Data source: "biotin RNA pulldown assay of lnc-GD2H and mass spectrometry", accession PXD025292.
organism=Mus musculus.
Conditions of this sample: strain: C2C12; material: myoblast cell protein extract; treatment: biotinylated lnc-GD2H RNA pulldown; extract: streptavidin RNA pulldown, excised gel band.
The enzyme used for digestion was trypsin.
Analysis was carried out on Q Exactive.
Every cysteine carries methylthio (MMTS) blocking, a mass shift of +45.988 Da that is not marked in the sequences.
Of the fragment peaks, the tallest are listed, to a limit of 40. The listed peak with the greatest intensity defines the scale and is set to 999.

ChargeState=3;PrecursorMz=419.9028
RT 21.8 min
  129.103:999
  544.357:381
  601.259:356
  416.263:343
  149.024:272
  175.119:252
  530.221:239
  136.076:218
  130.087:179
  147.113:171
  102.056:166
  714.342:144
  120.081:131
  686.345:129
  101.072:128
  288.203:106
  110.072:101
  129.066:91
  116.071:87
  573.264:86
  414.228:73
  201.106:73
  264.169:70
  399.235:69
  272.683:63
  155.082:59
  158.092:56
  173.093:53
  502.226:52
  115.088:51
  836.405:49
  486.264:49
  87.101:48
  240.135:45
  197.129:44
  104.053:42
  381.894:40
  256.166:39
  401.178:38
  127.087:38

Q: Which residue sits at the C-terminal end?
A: Arginine (R)

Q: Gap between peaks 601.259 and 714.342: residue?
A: The distance between the peaks is 113.083, which fits the residue mass of leucine or isoleucine (L/I), 113.084.

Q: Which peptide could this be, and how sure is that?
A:
- N(deam)REEAIKQLR, 0.98

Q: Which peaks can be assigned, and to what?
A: 101.07: imm. Q, 102.06: imm. E, 158.09: y1-NH3, 175.12: y1, 264.17: y4-NH3²⁺, 272.68: y4²⁺, 288.20: y2, 399.24: y3-NH3, 401.18: b3, 414.23: parent-NH3³⁺, 416.26: y3, 502.23: a4, 530.22: b4, 544.36: y4, 573.26: a5, 601.26: b5, 686.35: a6, 714.34: b6

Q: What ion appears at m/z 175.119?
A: The peak at m/z 175.119 is y1: the last residue (R), charge 1+.